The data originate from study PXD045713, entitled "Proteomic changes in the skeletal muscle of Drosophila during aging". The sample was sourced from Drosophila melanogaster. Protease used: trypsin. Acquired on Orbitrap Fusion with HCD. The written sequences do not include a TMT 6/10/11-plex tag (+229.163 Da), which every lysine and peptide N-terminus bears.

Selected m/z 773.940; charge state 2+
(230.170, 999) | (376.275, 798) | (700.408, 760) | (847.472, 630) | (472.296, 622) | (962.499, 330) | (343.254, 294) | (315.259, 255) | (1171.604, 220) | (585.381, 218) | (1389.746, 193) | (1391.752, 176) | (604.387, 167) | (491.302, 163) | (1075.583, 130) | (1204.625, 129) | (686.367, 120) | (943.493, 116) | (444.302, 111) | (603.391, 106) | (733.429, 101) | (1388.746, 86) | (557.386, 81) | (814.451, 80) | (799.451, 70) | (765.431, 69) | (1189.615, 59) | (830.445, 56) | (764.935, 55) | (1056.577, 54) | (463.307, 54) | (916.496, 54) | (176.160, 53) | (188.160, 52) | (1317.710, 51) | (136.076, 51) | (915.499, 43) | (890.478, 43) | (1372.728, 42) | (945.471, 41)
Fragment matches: 376.275 y(1) +K | 491.302 y(2) +D | 604.387 y(3) +L | 733.429 y(4) +E | 847.472 y(5) +N | 962.499 y(6) +D | 1075.583 y(7) +L | 1204.625 y(8) +E | 343.254 b(1) +I | 472.296 b(2) +E | 585.381 b(3) +L | 700.408 b(4) +D | 814.451 b(5) +N | 943.493 b(6) +E | 1056.577 b(7) +L | 1171.604 b(8) +D | 830.445 y(5)-NH3 | 945.471 y(6)-NH3 | 315.259 a(1) | 444.302 a(2) | 557.386 a(3) | 915.499 a(6) | 764.935 parent-H2O 2+ | 765.431 parent-NH3 2+ | 230.170 cleaved tag
Call: IELDNELDK [almost certain, 99%]
Modifications: only the fixed ones; Formula: C62[13C]8H117N13[15N]2O23; Bond coverage: 8 of 8; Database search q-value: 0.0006; Organism: Drosophila melanogaster